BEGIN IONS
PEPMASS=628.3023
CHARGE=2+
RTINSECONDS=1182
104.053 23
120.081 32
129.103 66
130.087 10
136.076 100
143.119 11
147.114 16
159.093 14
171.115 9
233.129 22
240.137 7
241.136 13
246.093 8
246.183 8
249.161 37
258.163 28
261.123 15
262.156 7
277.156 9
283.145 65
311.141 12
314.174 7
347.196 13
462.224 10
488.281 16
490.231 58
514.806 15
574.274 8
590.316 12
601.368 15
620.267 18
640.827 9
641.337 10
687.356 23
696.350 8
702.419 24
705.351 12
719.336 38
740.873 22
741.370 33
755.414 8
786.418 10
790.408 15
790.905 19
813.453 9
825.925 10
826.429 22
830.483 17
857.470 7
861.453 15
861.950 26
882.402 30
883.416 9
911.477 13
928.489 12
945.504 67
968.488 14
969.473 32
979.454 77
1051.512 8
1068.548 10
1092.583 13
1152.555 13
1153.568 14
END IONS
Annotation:
620.27  y5
719.34  y6
882.40  y7
979.45  y8
490.23  y8(2+)
277.16  b2
249.16  a2
136.08  imm Y
Peptide candidates:
1. YIPYVNDESR | 90%
Mods: none; Molecular formula: C56H82N14O19; Share of listed intensity explained: 27%; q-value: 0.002; Protein's organism: Acididesulfobacillus acetoxydans

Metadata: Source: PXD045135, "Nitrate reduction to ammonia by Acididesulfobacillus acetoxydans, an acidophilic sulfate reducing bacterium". Taxon: Acididesulfobacillus acetoxydans. Sample details: strain: DSM 29876; material: cells; medium: anoxic basal medium with glycerol and yeast extract; time: mid-exponential phase; treatment: nitrate as electron acceptor (20 mM nitrate). Protease for the digest: trypsin. MS2 spectra: HCD, acquired on Orbitrap Exploris 480.